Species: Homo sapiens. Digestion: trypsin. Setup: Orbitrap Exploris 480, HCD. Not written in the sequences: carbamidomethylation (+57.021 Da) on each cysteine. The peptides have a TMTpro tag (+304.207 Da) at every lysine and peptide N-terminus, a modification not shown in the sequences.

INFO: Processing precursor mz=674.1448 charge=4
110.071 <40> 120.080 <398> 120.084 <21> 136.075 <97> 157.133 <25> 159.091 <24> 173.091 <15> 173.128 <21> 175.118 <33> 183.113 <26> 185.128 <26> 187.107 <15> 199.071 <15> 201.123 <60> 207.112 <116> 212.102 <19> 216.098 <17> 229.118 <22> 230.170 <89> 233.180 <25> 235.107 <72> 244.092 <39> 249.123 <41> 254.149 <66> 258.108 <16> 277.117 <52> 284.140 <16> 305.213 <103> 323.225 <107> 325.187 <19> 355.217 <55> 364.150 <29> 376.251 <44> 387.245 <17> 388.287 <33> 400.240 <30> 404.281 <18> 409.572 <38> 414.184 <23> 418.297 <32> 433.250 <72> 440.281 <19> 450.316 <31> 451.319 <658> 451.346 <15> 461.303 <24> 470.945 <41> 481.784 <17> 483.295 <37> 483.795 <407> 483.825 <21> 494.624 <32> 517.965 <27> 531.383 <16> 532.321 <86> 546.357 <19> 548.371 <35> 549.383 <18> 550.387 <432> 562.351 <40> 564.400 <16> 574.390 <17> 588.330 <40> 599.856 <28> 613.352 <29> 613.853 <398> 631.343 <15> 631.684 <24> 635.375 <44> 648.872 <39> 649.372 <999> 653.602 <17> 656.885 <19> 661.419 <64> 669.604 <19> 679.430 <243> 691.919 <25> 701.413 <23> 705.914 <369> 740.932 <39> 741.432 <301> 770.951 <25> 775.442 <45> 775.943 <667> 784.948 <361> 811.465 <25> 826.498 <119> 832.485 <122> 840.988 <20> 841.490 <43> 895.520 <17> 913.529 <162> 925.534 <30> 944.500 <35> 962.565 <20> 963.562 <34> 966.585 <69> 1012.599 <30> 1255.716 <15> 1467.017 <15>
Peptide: KNDPYALASLVSFEVK (confidence 99%)
Mods: only the fixed ones
Monoisotopic mass: 2692.5621 Da
Error: -4.5 ppm
Fragment matches: 120.080 is immonium F; 136.075 is immonium Y; 157.133 is AL-CO internal; 173.128 is SL-CO internal; 183.113 is SL-H2O internal; 185.128 is AL internal; 187.107 is VS internal; 201.123 is SL internal; 207.112 is YA-CO internal; 229.118 is EV internal; 235.107 is YA internal; 249.123 is FE-CO internal; 277.117 is FE internal; 305.213 is whole tag; 364.150 is SFE internal; 451.319 is y1; 483.795 is b3^2; 532.321 is b4^2; 550.387 is y2; 613.853 is b5^2; 649.372 is b6^2; 661.419 is y3-H2O; 679.430 is y3; 705.914 is b7^2; 741.432 is b8^2; 775.943 is b9-H2O^2; 784.948 is b9^2; 826.498 is y4; 832.485 is b10-H2O^2; 841.490 is b10^2; 895.520 is y5-H2O; 913.529 is y5; 925.534 is b12-H2O^2; 966.585 is b3; 1012.599 is y6